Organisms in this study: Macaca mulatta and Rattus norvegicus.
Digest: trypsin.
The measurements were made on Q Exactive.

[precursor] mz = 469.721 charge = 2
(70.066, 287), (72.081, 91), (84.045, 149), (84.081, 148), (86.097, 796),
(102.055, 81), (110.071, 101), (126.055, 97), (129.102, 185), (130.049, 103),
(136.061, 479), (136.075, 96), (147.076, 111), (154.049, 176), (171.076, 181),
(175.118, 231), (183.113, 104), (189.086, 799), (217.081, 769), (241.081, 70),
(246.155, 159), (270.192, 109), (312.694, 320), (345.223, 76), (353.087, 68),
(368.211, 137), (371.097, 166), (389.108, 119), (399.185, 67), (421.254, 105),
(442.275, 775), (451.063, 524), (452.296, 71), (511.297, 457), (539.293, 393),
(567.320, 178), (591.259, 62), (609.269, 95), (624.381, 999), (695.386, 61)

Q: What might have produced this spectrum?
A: SELS(+79.97)PVAR
Chance of being right: 99%

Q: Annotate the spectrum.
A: y6-H3PO4 at 624.38 | a2 at 189.09 | imm(L/I) at 86.10 | y4 at 442.28 | b2 at 217.08 | y5-H3PO4 at 511.30 | y6-H3PO4++ at 312.69 | imm(P) at 70.07 | y1 at 175.12 | y2 at 246.16 | imm(E-H2O) at 84.05 | y5 at 609.27 | imm(V) at 72.08 | imm(E) at 102.06 | y3 at 345.22 | b4-H3PO4 at 399.19 | y5-H2O at 591.26